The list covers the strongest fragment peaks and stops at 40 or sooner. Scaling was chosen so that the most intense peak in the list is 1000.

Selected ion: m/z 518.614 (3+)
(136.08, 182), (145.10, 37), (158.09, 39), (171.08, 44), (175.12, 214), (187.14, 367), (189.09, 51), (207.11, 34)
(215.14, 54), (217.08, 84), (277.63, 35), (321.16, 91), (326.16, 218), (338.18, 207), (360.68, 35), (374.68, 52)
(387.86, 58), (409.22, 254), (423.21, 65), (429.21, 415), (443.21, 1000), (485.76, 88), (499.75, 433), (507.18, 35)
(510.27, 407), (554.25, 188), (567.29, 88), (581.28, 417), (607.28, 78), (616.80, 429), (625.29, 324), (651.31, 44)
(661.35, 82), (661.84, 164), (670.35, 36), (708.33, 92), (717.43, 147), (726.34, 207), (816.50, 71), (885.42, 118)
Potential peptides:
1) TLQEEHVTVTQLR - highly likely
PTMs: none; Backbone bonds with an ion: 4 of 12; Precursor neutral mass: 1552.820 Da; Order not fixed by the main ion series: T1-L2, Q3-H6, T8-L12
Matched peaks:
(136.08, 182) "?", (145.10, 37) "?", (158.09, 39) "y1-NH3", (171.08, 44) "?", (175.12, 214) "y1", (187.14, 367) "a2", (189.09, 51) "?", (207.11, 34) "?"
(215.14, 54) "b2", (217.08, 84) "?", (277.63, 35) "?", (321.16, 91) "?", (326.16, 218) "?", (338.18, 207) "?", (360.68, 35) "?", (374.68, 52) "?"
(387.86, 58) "?", (409.22, 254) "?", (423.21, 65) "?", (429.21, 415) "?", (443.21, 1000) "?", (485.76, 88) "?", (499.75, 433) "?", (507.18, 35) "?"
(510.27, 407) "b9-H2O^2", (554.25, 188) "?", (567.29, 88) "?", (581.28, 417) "?", (607.28, 78) "?", (616.80, 429) "?", (625.29, 324) "?", (651.31, 44) "?"
(661.35, 82) "y11-H2O^2", (661.84, 164) "y11-NH3^2", (670.35, 36) "y11^2", (708.33, 92) "?", (717.43, 147) "y6", (726.34, 207) "?", (816.50, 71) "y7", (885.42, 118) "?"
Likely also present: RHEMPPHIYAITDTAYR (4+, m/z 518.51): y2 338.18, y3 409.22, b3 423.21, b4 554.25, y5 625.29, b5 651.31, y6 726.34, b7 885.42

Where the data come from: The sample: strain: H9c2. Proteins were proteolysed with trypsin. Fragmentation by HCD.